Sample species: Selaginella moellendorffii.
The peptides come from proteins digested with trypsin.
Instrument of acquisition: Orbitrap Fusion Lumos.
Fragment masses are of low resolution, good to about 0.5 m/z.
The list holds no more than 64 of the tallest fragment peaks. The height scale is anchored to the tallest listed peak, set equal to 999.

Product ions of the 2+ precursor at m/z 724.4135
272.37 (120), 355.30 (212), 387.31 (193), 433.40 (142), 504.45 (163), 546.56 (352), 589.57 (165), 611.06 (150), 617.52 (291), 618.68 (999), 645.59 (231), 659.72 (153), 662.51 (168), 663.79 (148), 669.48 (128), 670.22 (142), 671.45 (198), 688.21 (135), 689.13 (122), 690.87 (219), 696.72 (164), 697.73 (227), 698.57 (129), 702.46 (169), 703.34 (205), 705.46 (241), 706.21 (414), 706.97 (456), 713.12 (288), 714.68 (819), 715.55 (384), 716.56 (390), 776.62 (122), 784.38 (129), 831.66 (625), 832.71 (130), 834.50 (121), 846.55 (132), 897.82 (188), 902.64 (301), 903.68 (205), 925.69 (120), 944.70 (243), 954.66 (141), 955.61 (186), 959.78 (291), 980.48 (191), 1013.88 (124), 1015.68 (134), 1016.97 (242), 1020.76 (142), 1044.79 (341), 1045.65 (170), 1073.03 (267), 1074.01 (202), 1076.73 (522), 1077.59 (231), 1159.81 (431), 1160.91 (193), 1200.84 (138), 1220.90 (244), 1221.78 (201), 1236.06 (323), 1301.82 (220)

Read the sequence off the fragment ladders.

The precursor ion at m/z 724.4135 carries charge 2+, so its neutral mass is 1446.812 Da.

With water plus a proton (19.018) as the starting point, the y ladder from the C-terminus reads:
y? 546.56: +527.54 = an unresolved gap
y? 645.59: +99.03 = V
y? 716.56: +70.97 = A
y? 831.66: +115.10 = D
y? 944.70: +113.04 = L/I
y? 1015.68: +70.98 = A
y? 1073.03: +57.35 = G
y? 1236.06: +163.03 = Y
Difference between MH+ and the last y ion: 211.76 = a gap (could be D + P, or L/I + V, in either order)

b series, N-terminal end first, starting from the mass of a proton (1.007):
b? 433.40: +432.39 = an unresolved gap
b? 504.45: +71.05 = A
b? 617.52: +113.07 = L/I
b? 902.64: +285.12 = a gap (could be E + R, or V + W, in either order)
b? 959.78: +57.14 = G
b? 1200.84: +241.06 = a gap (could be K/Q + L/I, in either order)
b? 1301.82: +100.98 = T
Spacing between the final b ion and MH+ minus water: 127.99 = K/Q

Combined: {211.76}YGALDAVG{241.06}T(K/Q). These steps give only the mass of each gap. Leu and Ile weigh the same, so both are written L.

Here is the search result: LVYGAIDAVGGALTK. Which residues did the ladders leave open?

211.76: LV, 212.152 by calculation
241.06: GAL, 241.143 by calculation
Total: 1446.808 Da calculated, 1446.812 Da from the precursor.

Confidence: 0.99
Annotation: b(4) (433.40) | b(5) (504.45) | y(6) (546.56) | a(6) (589.57) | b(6) (617.52) | y(13)++ (618.68) | y(7) (645.59) | y(8) (716.56) | y(9) (831.66) | y(9) isotope (832.71) | b(9) (902.64) | b(9) isotope (903.68) | y(10) (944.70) | b(10) (959.78) | y(11) (1015.68) | y(12) (1073.03) | y(12) isotope (1074.01) | b(13) (1200.84) | y(13) (1236.06) | b(14) (1301.82)